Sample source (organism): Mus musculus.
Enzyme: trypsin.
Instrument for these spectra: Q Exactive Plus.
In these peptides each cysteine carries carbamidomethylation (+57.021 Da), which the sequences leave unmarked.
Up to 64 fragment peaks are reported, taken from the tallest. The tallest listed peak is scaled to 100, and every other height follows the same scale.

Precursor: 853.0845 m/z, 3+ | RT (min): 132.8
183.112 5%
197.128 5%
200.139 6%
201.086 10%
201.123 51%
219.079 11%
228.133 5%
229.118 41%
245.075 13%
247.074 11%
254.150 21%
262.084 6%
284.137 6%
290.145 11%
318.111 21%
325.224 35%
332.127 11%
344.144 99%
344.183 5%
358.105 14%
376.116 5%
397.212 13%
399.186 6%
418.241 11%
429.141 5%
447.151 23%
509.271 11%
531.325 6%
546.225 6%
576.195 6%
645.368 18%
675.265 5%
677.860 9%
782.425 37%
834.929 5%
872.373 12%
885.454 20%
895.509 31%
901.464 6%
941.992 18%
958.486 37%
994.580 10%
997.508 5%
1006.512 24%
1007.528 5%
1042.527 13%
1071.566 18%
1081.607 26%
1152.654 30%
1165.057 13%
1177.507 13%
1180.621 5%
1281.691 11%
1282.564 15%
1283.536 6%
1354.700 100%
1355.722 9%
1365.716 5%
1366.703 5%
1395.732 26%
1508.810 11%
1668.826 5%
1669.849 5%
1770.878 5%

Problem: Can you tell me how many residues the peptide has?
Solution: Residue count: 22.

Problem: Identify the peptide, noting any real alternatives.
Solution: VEDMAELTCLNEASVLHNLKDR
Probability: 99%

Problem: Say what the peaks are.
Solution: 200.139 LN-28 internal, 201.086 AE internal, 201.123 a2, 219.079 DM-28 internal, 228.133 LN internal, 229.118 b2, 245.075 ED internal, 247.074 DM internal, 262.084 TC internal, 290.145 y2, 318.111 DMA internal, 332.127 MAE internal, 344.144 b3, 344.183 ELT internal, 358.105 EDM-18 internal, 376.116 EDM internal, 418.241 y3, 447.151 EDMA internal, 531.325 y4, 546.225 b5, 645.368 y5, 675.265 b6, 782.425 y6, 834.929 y14^2+, 885.454 y15^2+, 895.509 y7, 941.992 y16^2+, 994.580 y8, 997.508 y17-18^2+, 1006.512 y17^2+, 1081.607 y9, 1152.654 y10, 1165.057 y20^2+, 1281.691 y11, 1395.732 y12, 1508.810 y13